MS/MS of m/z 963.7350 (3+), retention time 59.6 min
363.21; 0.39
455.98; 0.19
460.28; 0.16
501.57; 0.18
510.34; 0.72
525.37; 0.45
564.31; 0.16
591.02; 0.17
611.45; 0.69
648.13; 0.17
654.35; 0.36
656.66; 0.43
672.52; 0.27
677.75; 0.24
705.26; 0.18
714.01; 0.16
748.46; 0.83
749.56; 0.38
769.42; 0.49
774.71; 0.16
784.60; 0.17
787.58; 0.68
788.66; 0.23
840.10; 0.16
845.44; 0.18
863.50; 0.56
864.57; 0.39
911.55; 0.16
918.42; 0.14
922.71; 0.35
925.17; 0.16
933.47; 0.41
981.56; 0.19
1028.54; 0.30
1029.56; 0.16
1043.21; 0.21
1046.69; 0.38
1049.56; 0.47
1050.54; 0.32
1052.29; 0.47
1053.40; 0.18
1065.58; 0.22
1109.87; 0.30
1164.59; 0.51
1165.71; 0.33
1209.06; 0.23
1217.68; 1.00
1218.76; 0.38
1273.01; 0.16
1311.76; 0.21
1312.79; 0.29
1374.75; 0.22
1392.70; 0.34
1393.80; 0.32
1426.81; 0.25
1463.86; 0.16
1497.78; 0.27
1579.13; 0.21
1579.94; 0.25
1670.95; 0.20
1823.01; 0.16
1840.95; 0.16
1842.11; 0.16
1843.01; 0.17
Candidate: EVVKSEDGSDC[+71.0371]GDADFDWDHTFSTR (prob. 70%)
Precursor neutral mass: 2888.183 Da
Assigned peaks: 363.21 -> y(3) | 510.34 -> y(4) | 525.37 -> b(5)-18 or y(8)^2+ | 611.45 -> y(5) | 656.66 -> y(10)^2+ | 672.52 -> b(6) | 714.01 -> y(11)^2+ | 748.46 -> y(6) | 769.42 -> b(7)-18 | 787.58 -> b(7) | 788.66 -> b(7) 13C | 845.44 -> y(7)-18 | 863.50 -> y(7) | 864.57 -> y(7) 13C | 922.71 -> y(15)^2+ | 1028.54 -> b(10)-18 | 1043.21 -> y(18)-18^2+ | 1046.69 -> b(10) | 1049.56 -> y(8) | 1050.54 -> y(8) 13C | 1052.29 -> y(18)^2+ | 1109.87 -> y(19)^2+ | 1164.59 -> y(9) | 1165.71 -> y(9) 13C | 1217.68 -> y(21)^2+ | 1311.76 -> y(10) | 1392.70 -> b(13) | 1393.80 -> b(13) 13C | 1426.81 -> y(11) | 1497.78 -> y(12) | 1840.95 -> b(17) | 1842.11 -> b(17) 13C

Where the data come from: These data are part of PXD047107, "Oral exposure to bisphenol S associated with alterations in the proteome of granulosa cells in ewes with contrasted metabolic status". Sample species: Ovis aries. Proteins were digested with trypsin. Instrument for these spectra: LTQ Orbitrap Velos. Fragment masses are of low resolution, good to about 0.5 m/z.